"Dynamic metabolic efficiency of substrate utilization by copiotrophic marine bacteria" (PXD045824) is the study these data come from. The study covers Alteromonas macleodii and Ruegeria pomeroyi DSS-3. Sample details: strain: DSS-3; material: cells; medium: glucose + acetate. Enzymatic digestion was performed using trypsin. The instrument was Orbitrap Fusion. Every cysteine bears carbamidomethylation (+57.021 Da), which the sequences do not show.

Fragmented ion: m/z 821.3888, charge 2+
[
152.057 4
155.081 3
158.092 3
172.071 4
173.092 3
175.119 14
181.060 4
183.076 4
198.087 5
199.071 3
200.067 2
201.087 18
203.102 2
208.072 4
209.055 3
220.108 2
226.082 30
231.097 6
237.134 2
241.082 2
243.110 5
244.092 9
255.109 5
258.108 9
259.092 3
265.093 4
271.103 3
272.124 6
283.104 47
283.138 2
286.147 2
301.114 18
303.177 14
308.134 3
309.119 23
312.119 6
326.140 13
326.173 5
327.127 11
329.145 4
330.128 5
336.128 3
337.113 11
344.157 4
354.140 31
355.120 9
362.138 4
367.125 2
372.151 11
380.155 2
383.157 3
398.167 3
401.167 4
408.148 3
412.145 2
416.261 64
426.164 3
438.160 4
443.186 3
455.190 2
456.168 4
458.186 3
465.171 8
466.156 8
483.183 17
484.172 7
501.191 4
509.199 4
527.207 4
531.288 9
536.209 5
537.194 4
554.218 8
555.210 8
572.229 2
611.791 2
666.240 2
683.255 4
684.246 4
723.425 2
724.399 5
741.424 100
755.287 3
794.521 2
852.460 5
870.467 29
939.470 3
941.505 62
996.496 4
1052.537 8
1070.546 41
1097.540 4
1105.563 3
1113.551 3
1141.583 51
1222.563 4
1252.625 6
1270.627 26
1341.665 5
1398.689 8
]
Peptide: ENGAEAEAEPLDLGAR
Confidence: 99%
Modified residues: none; Formula: C67H108N20O28; Calculated mass: 1640.7642 Da; Mass error: -0.7 ppm; Bonds covered: 12 of 15; From protein: DNA-binding protein, putative (SPO2068, Q5LRQ7); Species: Ruegeria pomeroyi
Labelled peaks: 158.092 [y1-NH3+], 172.071 [internal NG], 173.092 [internal AE-CO], 175.119 [y1+], 183.076 [internal AE-H2O], 201.087 [internal AE], 226.082 [b2-H2O+], 243.110 [internal NGA], 244.092 [b2+], 258.108 [internal GAE], 272.124 [internal AEA], 283.104 [b3-H2O+], 286.147 [y3-NH3+], 301.114 [b3+], 303.177 [y3+], 312.119 [internal EAE-H2O], 326.173 [internal PLD], 329.145 [internal GAEA], 330.128 [internal EAE], 344.157 [a4+], 354.140 [b4-H2O+], 355.120 [b4-NH3+], 372.151 [b4+], 401.167 [internal AEAE], 416.261 [y4+], 483.183 [b5-H2O+], 484.172 [b5-NH3+], 501.191 [b5+], 531.288 [y5+], 554.218 [b6-H2O+], 555.210 [b6-NH3+], 572.229 [b6+], 684.246 [b7-NH3+], 724.399 [y7-NH3+], 741.424 [y7+], 755.287 [b8-NH3+], 852.460 [y8-H2O+], 870.467 [y8+], 941.505 [y9+], 1052.537 [y10-H2O+], 1070.546 [y10+], 1141.583 [y11+], 1252.625 [y12-H2O+], 1270.627 [y12+], 1341.665 [y13+], 1398.689 [y14+]